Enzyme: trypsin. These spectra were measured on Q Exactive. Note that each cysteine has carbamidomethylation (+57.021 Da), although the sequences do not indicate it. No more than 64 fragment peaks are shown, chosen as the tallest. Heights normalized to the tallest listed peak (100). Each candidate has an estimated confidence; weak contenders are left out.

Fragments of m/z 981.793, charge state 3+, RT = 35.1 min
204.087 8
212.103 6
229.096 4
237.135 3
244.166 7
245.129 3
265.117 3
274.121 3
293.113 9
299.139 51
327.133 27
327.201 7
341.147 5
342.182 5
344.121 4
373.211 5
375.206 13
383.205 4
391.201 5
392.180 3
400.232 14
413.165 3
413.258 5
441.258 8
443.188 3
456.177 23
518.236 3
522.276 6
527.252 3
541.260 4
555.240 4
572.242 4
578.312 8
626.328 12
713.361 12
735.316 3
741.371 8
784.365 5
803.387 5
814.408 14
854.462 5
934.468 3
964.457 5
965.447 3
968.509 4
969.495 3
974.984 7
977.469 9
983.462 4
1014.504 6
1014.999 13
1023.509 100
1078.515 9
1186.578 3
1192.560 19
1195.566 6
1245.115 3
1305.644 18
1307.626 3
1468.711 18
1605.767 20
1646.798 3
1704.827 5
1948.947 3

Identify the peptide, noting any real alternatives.
* YYEVNNDPPFVHYINTYTSPEPQR	0.99

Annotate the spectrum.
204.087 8 ?
212.103 6 ?
229.096 4 ?
237.135 3 internal VH
244.166 7 ?
245.129 3 internal PF
265.117 3 internal TY
274.121 3 ?
293.113 9 internal YE
299.139 51 a2
327.133 27 b2
327.201 7 ?
341.147 5 ?
342.182 5 internal PPF
344.121 4 internal NND
373.211 5 ?
375.206 13 ?
383.205 4 y3-NH3
391.201 5 internal YIN
392.180 3 internal YEV
400.232 14 y3
413.165 3 ?
413.258 5 ?
441.258 8 ?
443.188 3 internal VNND
456.177 23 b3
518.236 3 ?
522.276 6 ?
527.252 3 a4
541.260 4 ?
555.240 4 b4
572.242 4 ?
578.312 8 internal PPFVH
626.328 12 y5
713.361 12 y6
735.316 3 ?
741.371 8 internal PPFVHY
784.365 5 ?
803.387 5 y13(2+)
814.408 14 y7
854.462 5 ?
934.468 3 ?
964.457 5 ?
965.447 3 ?
968.509 4 ?
969.495 3 ?
974.984 7 y16(2+)
977.469 9 y8
983.462 4 ?
1014.504 6 y17-H2O(2+)
1014.999 13 y17-NH3(2+)
1023.509 100 y17(2+)
1078.515 9 y9
1186.578 3 ?
1192.560 19 y10
1195.566 6 ?
1245.115 3 ?
1305.644 18 y11
1307.626 3 ?
1468.711 18 y12
1605.767 20 y13
1646.798 3 ?
1704.827 5 y14
1948.947 3 y16

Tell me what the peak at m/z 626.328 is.
m/z 626.328: y5, the last 5 residues (PEPQR), charge 1+.